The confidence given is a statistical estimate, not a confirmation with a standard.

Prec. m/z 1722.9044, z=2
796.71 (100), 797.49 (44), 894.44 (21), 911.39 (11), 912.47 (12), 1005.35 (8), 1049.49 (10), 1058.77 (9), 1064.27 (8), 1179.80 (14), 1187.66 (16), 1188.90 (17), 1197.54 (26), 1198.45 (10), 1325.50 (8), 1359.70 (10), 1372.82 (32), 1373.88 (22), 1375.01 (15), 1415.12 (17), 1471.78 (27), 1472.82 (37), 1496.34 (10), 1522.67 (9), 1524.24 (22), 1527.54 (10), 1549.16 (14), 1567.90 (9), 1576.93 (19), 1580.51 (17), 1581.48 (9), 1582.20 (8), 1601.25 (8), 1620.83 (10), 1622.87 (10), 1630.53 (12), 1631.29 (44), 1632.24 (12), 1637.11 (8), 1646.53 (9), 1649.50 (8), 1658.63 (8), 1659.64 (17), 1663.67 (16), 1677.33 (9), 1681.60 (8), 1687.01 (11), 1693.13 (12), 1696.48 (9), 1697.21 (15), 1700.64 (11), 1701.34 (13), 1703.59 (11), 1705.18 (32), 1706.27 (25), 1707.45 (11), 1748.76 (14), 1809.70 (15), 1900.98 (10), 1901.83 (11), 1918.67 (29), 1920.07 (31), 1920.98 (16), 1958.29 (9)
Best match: LATLGGSQALGLDSEIGNFEVGKEFDALLINPR
Est. probability: 0.90
Could also be: none found
Chemical formula: C153H246N40O50
Theoretical neutral mass: 3443.7936 Da
Cleavages seen: 10 of 32
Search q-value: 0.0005
Protein: Guanine deaminase (Gda, Q9R111)
Protein positions: 371-403
Observed mass: 3443.794 Da
Order taken from the database: L1-A2, L4-L10, G11-D13, S14-E20, G22-K23, A27-R33
Matched peaks:
796.71 100 y(7)
797.49 44 ?
894.44 21 b(10)-18 or y(8)-17
911.39 11 y(8)
912.47 12 b(10)
1005.35 8 ?
1049.49 10 ?
1058.77 9 y(9)
1064.27 8 ?
1179.80 14 ?
1187.66 16 y(10)
1188.90 17 ?
1197.54 26 b(13)
1198.45 10 b(13) M+1
1325.50 8 b(26)^2+
1359.70 10 ?
1372.82 32 y(12)
1373.88 22 y(12) M+1
1375.01 15 ?
1415.12 17 ?
1471.78 27 y(13)
1472.82 37 ?
1496.34 10 ?
1522.67 9 ?
1524.24 22 ?
1527.54 10 ?
1549.16 14 ?
1567.90 9 ?
1576.93 19 ?
1580.51 17 y(30)^2+
1581.48 9 ?
1582.20 8 ?
1601.25 8 ?
1620.83 10 ?
1622.87 10 ?
1630.53 12 ?
1631.29 44 y(31)^2+
1632.24 12 ?
1637.11 8 ?
1646.53 9 ?
1649.50 8 ?
1658.63 8 ?
1659.64 17 ?
1663.67 16 ?
1677.33 9 ?
1681.60 8 ?
1687.01 11 ?
1693.13 12 ?
1696.48 9 ?
1697.21 15 ?
1700.64 11 ?
1701.34 13 ?
1703.59 11 ?
1705.18 32 ?
1706.27 25 ?
1707.45 11 ?
1748.76 14 ?
1809.70 15 ?
1900.98 10 y(17)-18
1901.83 11 y(17)-18 M+1
1918.67 29 ?
1920.07 31 ?
1920.98 16 ?
1958.29 9 ?

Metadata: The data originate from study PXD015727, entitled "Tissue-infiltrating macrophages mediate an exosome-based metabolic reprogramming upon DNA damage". In terms of species, the sample is from Mus musculus. Experimental condition: run type: fraction series; material: bone marrow-derived macrophage conditioned medium; medium: serum-free medium; time: 24 hours culture; extract: SDS-PAGE gel slices, in-gel trypsin digest. Proteolysis: trypsin. The instrument used was LTQ Orbitrap. Low-resolution MS/MS; allow 0.5 m/z on fragment masses.